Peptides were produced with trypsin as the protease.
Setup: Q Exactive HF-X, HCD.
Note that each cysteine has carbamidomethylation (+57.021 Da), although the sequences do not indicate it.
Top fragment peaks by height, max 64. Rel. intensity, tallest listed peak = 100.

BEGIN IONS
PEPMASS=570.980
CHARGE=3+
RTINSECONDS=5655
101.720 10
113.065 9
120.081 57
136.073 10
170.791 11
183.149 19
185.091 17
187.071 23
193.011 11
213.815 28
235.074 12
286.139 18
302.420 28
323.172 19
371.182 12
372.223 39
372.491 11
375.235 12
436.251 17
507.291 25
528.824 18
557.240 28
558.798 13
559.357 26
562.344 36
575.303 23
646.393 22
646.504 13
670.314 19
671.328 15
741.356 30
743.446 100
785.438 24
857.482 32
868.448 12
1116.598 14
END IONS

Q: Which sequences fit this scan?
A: M[Oxidation]SPPQLALNPSALLSR - confident, 98%

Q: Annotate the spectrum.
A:
b(2)	235.07
internal PPQ	323.17
y(7)^2	372.22
y(3)	375.24
internal PPQLA	507.29
b(5)	557.24
y(5)	559.36
y(6)	646.39
b(6)	670.31
b(7)	741.36
y(7)	743.45
y(8)	857.48

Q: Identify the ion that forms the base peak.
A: You are looking at y(7) at m/z 743.446, which corresponds to the last 7 residues (PSALLSR), charge 1+.

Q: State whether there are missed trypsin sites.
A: No, none.

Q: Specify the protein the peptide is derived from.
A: Fetuin-B (FETUB, Q9UGM5), residues 19 to 34.

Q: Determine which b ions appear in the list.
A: b2, b5, b6 and b7.